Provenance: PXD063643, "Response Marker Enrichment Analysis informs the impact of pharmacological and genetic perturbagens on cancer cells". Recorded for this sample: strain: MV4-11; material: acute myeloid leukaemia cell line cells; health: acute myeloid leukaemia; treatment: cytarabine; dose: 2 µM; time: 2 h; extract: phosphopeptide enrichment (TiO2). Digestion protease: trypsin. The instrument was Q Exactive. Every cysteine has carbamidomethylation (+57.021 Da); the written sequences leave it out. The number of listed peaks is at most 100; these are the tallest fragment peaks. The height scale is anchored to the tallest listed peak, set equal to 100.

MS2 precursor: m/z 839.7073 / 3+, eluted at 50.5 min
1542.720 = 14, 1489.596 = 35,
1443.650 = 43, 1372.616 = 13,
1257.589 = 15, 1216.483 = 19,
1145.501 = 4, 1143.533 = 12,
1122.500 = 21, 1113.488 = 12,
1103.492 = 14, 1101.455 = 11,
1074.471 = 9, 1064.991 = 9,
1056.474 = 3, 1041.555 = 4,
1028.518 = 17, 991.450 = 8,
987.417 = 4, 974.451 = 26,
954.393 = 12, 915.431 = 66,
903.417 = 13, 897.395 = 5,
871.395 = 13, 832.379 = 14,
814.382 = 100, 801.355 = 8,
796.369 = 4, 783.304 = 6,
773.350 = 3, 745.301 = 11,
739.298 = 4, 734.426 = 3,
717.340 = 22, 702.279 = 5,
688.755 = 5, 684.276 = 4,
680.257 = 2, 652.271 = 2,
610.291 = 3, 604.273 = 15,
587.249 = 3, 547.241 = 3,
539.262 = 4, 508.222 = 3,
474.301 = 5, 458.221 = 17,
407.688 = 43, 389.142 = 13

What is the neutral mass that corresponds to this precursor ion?
2516.100 Da, found by subtracting 1.00728 from the m/z and multiplying the difference by 3.

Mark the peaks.
389.142 is b3, 407.688 is y6^2, 458.221 is y7^2, 474.301 is y4, 717.340 is y5, 745.301 is b14^2, 796.369 is y6-H2O, 814.382 is y6, 915.431 is y7, 991.450 is y18^2, 1028.518 is y8, 1064.991 is y19^2, 1074.471 is b10, 1113.488 is y20-H2O^2, 1122.500 is y20^2, 1143.533 is y9, 1145.501 is b11, 1257.589 is y10, 1372.616 is y11, 1443.650 is y12, 1489.596 is b14, 1542.720 is y13

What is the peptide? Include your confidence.
* LCDFGSASHVADNDITPY(ph)LVSR [0.99]

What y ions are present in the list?
y4, y5, y6, y7, y8, y9, y10, y11, y12, y13, y18, y19 and y20.

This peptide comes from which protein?
Serine/threonine-protein kinase PRP4 homolog (PRP4K, Q13523), residues 832 to 853.

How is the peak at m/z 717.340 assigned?
What appears at m/z 717.340 is y5, namely the last 5 residues (YLVSR), charge 1+.